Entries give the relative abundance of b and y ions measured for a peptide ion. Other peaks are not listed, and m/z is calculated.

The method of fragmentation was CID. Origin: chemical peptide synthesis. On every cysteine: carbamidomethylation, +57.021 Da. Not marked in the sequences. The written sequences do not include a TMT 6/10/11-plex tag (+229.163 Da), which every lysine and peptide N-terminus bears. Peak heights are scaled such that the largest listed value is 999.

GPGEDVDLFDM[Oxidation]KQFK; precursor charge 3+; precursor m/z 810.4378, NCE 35
287.192 59 b1
376.276 118 y1
441.266 29 b3
504.834 88 y4++
523.344 132 y2
570.308 147 b4
578.352 999 y5++
635.865 73 y6++
651.403 118 y3
685.335 500 b5
709.399 29 y7++
784.404 206 b6
823.455 29 y9++
872.989 250 y10++
889.955 59 b12++
899.431 823 b7
930.503 103 y11++
953.985 59 b13++
995.024 15 y12++
1008.661 29 y4
1012.515 73 b8
1023.535 15 y13++
1027.519 118 b14++
1072.061 88 y14++
1155.696 15 y5
1159.583 59 b9
1270.723 15 y6
1274.610 749 b10

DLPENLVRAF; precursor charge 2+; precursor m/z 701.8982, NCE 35
345.197 200 b1
393.224 10 y3
458.281 110 b2
492.293 10 y4
555.334 10 b3
583.840 430 b8++
605.377 60 y5
619.359 999 b9++
684.377 100 b4
719.420 90 y6
798.419 80 b5
848.462 10 y7
911.504 70 b6
945.515 210 y8
1010.572 40 b7
1058.599 150 y9

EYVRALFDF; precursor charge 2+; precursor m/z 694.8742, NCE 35
281.113 10 y2
359.213 50 b1
389.226 70 b4++
424.745 20 b5++
481.287 30 b6++
522.276 40 b2
541.266 50 y4
554.821 120 b7++
612.303 999 y5
621.345 490 b3
768.404 10 y6
777.446 10 b4
867.472 20 y7
961.567 10 b6
1030.536 50 y8
1108.635 10 b7

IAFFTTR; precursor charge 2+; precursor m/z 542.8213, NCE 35
175.119 270 y1
276.167 50 y2
336.179 20 y5++
343.254 490 b1
377.214 130 y3
414.291 400 b2
524.283 410 y4
561.360 579 b3
671.351 350 y5
708.428 649 b4
742.388 999 y6
809.476 470 b5
910.524 260 b6

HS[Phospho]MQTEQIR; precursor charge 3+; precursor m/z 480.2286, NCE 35
397.167 30 b4++
416.262 10 y3
447.691 999 b5++
545.304 20 y4
632.783 10 b8++
646.352 40 y5

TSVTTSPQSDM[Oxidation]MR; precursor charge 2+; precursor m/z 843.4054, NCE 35
306.159 10 y2
331.218 160 b1
418.250 270 b2
453.195 569 y3
517.318 480 b3
534.726 20 y9++
568.222 50 y4
618.366 300 b4
655.254 70 y5
678.300 20 y12++
719.414 390 b5
783.312 80 y6
806.446 699 b6
880.365 420 y7
903.498 160 b7
967.397 280 y8
1031.557 150 b8
1068.445 220 y9
1118.589 70 b9
1169.493 460 y10
1233.616 999 b10
1268.561 120 y11
1355.593 200 y12
1380.651 40 b11
1511.692 100 b12

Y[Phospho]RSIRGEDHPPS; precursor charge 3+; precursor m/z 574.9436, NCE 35
203.103 60 y2
300.155 260 y3
437.214 20 y4
493.263 10 b5++
552.241 30 y5
586.295 30 b7++
643.808 200 b8++
712.338 999 b9++
760.864 10 b10++

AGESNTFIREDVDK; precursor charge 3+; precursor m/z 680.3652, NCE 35
301.207 40 b1
358.229 20 b2
376.276 460 y1
487.271 150 b3
491.303 120 y2
495.775 20 y6++
552.317 20 y7++
574.303 30 b4
590.371 350 y3
603.327 130 b9++
625.851 20 y8++
667.849 50 b10++
688.346 60 b5
705.398 90 y4
725.362 899 b11++
733.396 20 y10++
774.896 70 b12++
776.912 210 y11++
789.394 90 b6
832.410 999 b13++
834.441 140 y5
841.433 210 y12++
869.944 190 y13++
936.462 110 b7
1049.547 60 b8